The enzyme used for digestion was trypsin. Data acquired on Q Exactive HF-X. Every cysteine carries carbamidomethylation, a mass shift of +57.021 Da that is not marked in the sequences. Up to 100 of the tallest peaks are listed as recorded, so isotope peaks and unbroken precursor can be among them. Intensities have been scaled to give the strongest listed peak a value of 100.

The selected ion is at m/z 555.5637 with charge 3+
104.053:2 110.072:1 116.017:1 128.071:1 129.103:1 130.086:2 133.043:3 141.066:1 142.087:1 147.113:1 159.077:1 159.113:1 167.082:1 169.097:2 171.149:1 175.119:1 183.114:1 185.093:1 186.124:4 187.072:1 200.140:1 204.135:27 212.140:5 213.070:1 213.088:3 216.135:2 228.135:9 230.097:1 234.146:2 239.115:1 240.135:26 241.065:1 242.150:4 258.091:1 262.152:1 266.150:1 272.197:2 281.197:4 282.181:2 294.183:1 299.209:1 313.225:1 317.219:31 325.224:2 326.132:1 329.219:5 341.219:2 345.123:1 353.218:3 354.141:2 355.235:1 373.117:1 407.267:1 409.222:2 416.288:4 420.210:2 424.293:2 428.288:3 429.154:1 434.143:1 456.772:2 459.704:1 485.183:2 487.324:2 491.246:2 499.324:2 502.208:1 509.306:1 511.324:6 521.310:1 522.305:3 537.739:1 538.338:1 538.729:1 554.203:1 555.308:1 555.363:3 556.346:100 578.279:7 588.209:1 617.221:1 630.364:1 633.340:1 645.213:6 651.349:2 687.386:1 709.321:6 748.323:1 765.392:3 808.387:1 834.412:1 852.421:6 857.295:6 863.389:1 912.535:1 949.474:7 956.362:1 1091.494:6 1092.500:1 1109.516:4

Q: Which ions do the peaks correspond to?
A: y1 +K at 147.113; y2 +S at 234.146; y4 +GE at 420.210; y5 +A at 491.246; y6 +S at 578.279; y7 +M at 709.321; y8 +V at 808.387; b2 +TH at 239.115; b3 +D at 354.141; b4 +M at 485.183; b5 +C at 645.213; b7 +PD at 857.295; b7++ at 429.154; b8 +V at 956.362; y1-H2O at 129.103; y1-NH3 at 130.086; y2-H2O at 216.135; a5 at 617.221; imm(M) at 104.053; imm(H) at 110.072; imm(C(cam)) at 133.043

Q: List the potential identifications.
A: THDMCPDVMSAGESK (very high)

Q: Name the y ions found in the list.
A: y1, y2, y4, y5, y6, y7 and y8.

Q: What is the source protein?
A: Phospholipase A2 (P00630), residues 66 to 80; it is shared, with other genes numbering 1.

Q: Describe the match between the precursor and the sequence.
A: The calculated m/z is 555.5620, so the error is +3.1 ppm.

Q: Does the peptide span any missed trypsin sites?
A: No site was missed.